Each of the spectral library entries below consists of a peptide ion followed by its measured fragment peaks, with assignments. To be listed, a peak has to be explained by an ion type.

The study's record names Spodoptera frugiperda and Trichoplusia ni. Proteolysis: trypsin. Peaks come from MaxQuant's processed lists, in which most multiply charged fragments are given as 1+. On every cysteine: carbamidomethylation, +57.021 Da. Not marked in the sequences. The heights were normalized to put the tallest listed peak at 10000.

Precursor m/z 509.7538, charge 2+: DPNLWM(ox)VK
• 129.102 — 1321 (y1-18)
• 130.087 — 1065 (y1-17)
• 147.113 — 5048 (y1)
• 159.093 — 877 (imm W)
• 185.092 — 8207 (a2)
• 213.087 — 2259 (b2)
• 246.180 — 2069 (y2)
• 299.136 — 1082 (a3)
• 327.129 — 1849 (b3)
• 329.220 — 1735 (y3-64)
• 393.217 — 1822 (y3)
• 443.729 — 1452 (y7-17^2)
• 452.243 — 3980 (y7^2)
• 579.296 — 10000 (y4)
• 628.380 — 1447 (y5-64)
• 692.384 — 4952 (y5)
• 742.420 — 5237 (y6-64)
• 789.401 — 1256 (y6-17)
Estimated confidence: 0.99

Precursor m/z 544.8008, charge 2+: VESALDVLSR
• 131.082 — 104 (SA-28 internal)
• 159.077 — 146 (SA internal)
• 175.120 — 240 (y1)
• 201.124 — 3003 (a2)
• 229.118 — 2306 (b2)
• 262.151 — 323 (y2)
• 298.140 — 376 (b3-18)
• 316.150 — 459 (b3)
• 369.176 — 385 (b4-18)
• 375.236 — 488 (y3)
• 387.188 — 226 (b4)
• 474.304 — 1381 (y4)
• 589.331 — 2424 (y5)
• 702.414 — 2229 (y6)
• 773.453 — 1414 (y7)
• 842.473 — 176 (y8-18)
• 860.484 — 10000 (y8)
• 971.514 — 667 (y9-18)
• 989.528 — 1990 (y9)
Estimated confidence: 0.99